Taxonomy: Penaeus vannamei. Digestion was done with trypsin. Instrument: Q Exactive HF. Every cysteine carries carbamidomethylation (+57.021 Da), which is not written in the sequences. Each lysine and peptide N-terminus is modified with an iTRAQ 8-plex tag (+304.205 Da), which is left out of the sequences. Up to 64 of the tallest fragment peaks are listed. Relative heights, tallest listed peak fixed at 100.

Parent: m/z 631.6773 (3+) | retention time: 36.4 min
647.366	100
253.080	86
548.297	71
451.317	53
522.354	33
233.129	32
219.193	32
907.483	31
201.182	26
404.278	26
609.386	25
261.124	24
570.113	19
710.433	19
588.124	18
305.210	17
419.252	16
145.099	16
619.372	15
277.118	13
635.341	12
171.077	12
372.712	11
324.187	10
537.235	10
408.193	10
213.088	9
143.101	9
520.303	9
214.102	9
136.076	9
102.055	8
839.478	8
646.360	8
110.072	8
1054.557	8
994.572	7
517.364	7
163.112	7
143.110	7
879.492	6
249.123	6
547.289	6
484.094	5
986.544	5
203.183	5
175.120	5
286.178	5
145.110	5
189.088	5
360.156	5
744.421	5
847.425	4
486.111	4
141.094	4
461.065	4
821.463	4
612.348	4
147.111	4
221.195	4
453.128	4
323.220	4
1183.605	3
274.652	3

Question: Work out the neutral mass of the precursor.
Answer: The expression (m/z − 1.00728) × 3 evaluates to 1892.010 Da.

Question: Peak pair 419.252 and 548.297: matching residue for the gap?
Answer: That is a gap of 129.045, so it matches glutamate (E) (residue mass 129.043).

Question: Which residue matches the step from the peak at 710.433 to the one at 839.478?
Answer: The distance between the peaks is 129.045, which fits the residue mass of glutamate (E), 129.043.

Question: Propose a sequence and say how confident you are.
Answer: NEVPYFETSAK, probability 99%

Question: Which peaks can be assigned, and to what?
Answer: 451.317 = y(1); 522.354 = y(2); 609.386 = y(3); 710.433 = y(4); 839.478 = y(5); 986.544 = y(6); 419.252 = b(1); 548.297 = b(2); 647.366 = b(3); 744.421 = b(4); 907.483 = b(5); 1054.557 = b(6); 821.463 = y(5)-H2O; 520.303 = a(2); 619.372 = a(3); 879.492 = a(5); 171.077 = internal TS-H2O; 189.088 = internal TS; 233.129 = internal PY-CO; 249.123 = internal FE-CO; 261.124 = internal PY; 277.118 = internal FE; 408.193 = internal PYF; 537.235 = internal PYFE; 102.055 = E immonium; 136.076 = Y immonium; 305.210 = tag ion

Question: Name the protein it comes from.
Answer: Rab7 (D2DW56), residues 147 to 157.

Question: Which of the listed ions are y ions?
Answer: y1, y2, y3, y4, y5 and y6.

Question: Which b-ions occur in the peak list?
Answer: b1, b2, b3, b4, b5 and b6.

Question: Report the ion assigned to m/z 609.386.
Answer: That peak, m/z 609.386, is y(3): the last 3 residues (SAK), charge 1+.